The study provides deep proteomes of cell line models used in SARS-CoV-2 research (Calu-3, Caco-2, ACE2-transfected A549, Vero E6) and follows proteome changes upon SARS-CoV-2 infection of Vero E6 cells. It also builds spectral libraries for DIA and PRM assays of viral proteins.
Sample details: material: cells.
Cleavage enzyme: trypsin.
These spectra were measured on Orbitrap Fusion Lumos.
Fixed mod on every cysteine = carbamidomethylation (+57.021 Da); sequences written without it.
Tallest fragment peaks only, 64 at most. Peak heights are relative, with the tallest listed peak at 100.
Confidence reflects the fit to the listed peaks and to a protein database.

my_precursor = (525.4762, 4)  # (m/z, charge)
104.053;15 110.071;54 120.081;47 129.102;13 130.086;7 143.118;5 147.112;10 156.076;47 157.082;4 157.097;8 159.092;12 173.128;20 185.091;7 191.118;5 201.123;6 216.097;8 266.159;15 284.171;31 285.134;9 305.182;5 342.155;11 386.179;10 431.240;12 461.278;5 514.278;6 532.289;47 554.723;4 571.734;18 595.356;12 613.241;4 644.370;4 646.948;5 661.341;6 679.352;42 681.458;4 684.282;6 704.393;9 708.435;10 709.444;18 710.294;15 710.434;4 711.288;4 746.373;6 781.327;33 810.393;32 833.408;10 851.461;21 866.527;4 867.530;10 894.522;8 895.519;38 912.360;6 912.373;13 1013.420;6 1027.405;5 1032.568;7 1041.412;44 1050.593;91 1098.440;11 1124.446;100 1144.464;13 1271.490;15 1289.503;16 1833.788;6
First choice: PSQMEHAMETM(ox)MFTFHK
P(correct): 98%
Chemical formula: C90H135N23O27S4
Theoretical neutral mass: 2097.8781 Da
Precursor mass error: -1.1 ppm
Intensity explained: 59%
Bonds covered: 12 of 16
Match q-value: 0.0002
Order not fixed by the main ion series: P1-S2, Q3-H6
Marked peaks: Imm-M (104.05), Imm-H (110.07), Imm-F (120.08), y1-H2O (129.10), y1-NH3 (130.09), y1 (147.11), a2 (157.10), b2 (185.09), SQ internal (216.10), y2-H2O (266.16), y2 (284.17), FH internal (285.13), TFH internal (386.18), y3 (431.24), y4-H2O (514.28), y4 (532.29), b10(2+) (571.73), y5-H2O (661.34), y5 (679.35), b6 (710.29), b7 (781.33), y6 (810.39), b8 (912.37), a9 (1013.42), b9 (1041.41), b10-H2O (1124.45), b11-H2O (1271.49), b11 (1289.50)